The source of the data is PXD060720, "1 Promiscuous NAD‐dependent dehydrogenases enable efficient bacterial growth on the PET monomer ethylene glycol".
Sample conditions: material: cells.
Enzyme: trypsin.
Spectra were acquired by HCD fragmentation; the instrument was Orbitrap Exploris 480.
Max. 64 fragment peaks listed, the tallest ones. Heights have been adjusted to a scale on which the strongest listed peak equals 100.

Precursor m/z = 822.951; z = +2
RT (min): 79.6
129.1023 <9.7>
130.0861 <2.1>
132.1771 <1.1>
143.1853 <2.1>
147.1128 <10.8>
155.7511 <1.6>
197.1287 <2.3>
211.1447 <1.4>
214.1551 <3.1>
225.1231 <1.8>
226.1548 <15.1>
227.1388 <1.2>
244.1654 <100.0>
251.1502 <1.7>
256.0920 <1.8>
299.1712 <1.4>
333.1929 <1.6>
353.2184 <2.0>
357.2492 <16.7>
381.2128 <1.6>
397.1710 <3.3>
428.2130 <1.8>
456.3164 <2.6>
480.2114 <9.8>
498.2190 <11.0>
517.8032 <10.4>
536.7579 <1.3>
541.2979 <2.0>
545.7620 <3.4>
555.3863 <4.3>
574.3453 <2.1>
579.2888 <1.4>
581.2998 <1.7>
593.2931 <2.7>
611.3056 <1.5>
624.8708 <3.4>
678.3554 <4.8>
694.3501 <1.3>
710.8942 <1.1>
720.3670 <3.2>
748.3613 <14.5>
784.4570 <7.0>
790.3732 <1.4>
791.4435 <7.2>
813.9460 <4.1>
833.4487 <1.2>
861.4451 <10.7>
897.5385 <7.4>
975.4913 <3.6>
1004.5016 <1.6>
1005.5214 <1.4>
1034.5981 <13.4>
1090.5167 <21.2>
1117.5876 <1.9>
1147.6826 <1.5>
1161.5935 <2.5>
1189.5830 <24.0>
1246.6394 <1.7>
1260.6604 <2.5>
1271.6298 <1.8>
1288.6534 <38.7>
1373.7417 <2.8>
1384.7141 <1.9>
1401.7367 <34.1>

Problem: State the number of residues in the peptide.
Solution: It contains 15 residues.

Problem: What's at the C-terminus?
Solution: Lysine (K).

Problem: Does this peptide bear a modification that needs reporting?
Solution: Yes, it is modified: cyclisation to pyroglutamate on the N-terminus.

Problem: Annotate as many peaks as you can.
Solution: y2 = 244.1654; b12 = 1288.6534; b13 = 1401.7367; b11 = 1189.5830; b10 = 1090.5167; y3 = 357.2492; y2-H2O = 226.1548; b7 = 748.3613; y9 = 1034.5981; b5 = 498.2190; y1 = 147.1128; b8 = 861.4451; y9(2+) = 517.8032; b5-H2O = 480.2114; y1-H2O = 129.1023; y8 = 897.5385; y7 = 784.4570; y5 = 555.3863; precursor-H2O(2+) = 813.9460; b9 = 975.4913; b10(2+) = 545.7620; y11(2+) = 624.8708; b4 = 397.1710; a7 = 720.3670; a13 = 1373.7417; b6-H2O = 593.2931; y4 = 456.3164; a11 = 1161.5935; a12 = 1260.6604; a2 = 197.1287; y10(2+) = 574.3453; y1-NH3 = 130.0861; b13-NH3 = 1384.7141; b2 = 225.1231; b12-NH3 = 1271.6298; int NDVV = 428.2130; int IH = 251.1502; y10 = 1147.6826; b6 = 611.3056; int LP = 211.1447; b10-H2O(2+) = 536.7579; y2-NH3 = 227.1388; a8 = 833.4487; y13(2+) = 710.8942

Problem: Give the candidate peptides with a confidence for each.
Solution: (-17.03)-QIGDTIHINDVVLPK
Match confidence: 99%

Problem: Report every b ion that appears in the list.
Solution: b2, b4, b5, b6, b7, b8, b9, b10, b11, b12 and b13.

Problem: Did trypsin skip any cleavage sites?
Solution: Missed cleavages: none.